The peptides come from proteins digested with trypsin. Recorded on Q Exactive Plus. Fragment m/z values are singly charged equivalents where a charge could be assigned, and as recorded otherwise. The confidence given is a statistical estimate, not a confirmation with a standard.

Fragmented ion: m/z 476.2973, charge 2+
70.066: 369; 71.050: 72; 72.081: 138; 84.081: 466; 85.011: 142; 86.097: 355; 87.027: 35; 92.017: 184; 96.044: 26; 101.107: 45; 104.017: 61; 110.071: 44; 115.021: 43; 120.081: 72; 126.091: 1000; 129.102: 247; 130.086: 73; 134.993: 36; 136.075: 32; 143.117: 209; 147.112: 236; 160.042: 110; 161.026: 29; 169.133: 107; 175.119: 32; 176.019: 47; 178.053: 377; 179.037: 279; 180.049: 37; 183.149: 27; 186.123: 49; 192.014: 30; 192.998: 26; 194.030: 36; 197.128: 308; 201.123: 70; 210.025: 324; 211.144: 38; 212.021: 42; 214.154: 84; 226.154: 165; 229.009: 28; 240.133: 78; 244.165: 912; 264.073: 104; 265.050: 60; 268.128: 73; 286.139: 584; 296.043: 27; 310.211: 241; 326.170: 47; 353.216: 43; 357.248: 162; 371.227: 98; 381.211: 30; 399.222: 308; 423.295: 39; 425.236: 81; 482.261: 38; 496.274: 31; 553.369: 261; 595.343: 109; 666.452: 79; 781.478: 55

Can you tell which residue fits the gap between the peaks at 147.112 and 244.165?
Measured gap 97.053 versus residue mass 97.053: a match to proline (P).

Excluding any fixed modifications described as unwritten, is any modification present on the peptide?
No modifications to list.

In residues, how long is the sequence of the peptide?
The peptide has 9 residues.

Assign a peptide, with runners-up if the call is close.
1. DGLPVLIPK (0.98)

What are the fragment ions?
70.07: P immonium
72.08: V immonium
84.08: K-NH3 immonium
86.10: L/I immonium
101.11: K immonium
129.10: y1-H2O
130.09: y1-NH3
147.11: y1
226.15: y2-H2O
244.17: y2
268.13: b3-H2O
286.14: b3
310.21: LPV internal
357.25: y3
423.30: LPVL internal
482.26: b5
595.34: b6
666.45: y6

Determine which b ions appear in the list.
b3, b5 and b6.